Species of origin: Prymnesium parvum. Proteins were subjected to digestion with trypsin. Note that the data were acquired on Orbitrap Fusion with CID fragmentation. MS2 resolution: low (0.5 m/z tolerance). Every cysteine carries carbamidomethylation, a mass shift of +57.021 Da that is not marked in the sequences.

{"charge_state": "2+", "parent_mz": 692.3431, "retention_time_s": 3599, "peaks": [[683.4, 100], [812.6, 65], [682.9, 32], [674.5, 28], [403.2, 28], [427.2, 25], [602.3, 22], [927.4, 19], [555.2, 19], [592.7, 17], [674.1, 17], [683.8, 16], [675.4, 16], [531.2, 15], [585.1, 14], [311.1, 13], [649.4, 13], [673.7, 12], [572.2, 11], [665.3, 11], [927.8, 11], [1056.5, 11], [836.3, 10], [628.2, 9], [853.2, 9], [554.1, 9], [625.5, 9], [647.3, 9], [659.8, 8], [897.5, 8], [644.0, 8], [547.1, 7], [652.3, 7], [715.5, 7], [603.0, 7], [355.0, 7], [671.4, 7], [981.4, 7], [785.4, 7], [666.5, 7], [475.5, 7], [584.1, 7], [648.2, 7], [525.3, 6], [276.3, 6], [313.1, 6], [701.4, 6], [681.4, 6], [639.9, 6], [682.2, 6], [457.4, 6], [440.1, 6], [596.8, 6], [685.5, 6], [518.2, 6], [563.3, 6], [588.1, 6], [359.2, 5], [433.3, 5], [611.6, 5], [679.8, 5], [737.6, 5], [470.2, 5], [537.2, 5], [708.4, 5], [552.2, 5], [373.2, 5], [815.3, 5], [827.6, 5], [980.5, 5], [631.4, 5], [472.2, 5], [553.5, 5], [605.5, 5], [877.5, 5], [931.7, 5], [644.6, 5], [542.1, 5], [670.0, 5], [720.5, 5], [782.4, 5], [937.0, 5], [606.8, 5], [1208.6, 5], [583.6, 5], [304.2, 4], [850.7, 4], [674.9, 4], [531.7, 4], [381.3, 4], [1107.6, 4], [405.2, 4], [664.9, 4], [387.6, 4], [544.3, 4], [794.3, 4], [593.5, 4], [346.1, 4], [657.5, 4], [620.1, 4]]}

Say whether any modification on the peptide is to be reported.
No modifications to list.

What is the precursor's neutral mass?
Subtract 1.00728 from the m/z and multiply the result by 2: 1382.672 Da.

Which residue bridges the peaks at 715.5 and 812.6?
For a gap of 97.1, the match is proline (P), with residue mass 97.1.

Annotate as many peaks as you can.
y2: 304.2
b3-NH3: 311.1
y3: 403.2
b4-NH3: 440.1
y4: 531.2
a5: 544.3
b5-H2O: 554.1
b5-NH3: 555.2
b5: 572.2
y10++: 592.7
y5: 602.3
y11++: 628.2
b6-NH3: 652.3
p-H2O++: 683.4
y6: 715.5
b7: 782.4
y7-H2O: 794.3
y7: 812.6
b8-NH3: 836.3
b8: 853.2
y8: 927.4
b9: 981.4
y9: 1056.5

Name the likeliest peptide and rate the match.
QAQEDPLAQVER
Conf.: secure
Competing matches: n/a

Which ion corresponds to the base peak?
Ion: p-H2O++. m/z: 683.4. Corresponds to the whole peptide after loss of water.

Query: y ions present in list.
y2, y3, y4, y5, y6, y7, y8, y9, y10 and y11.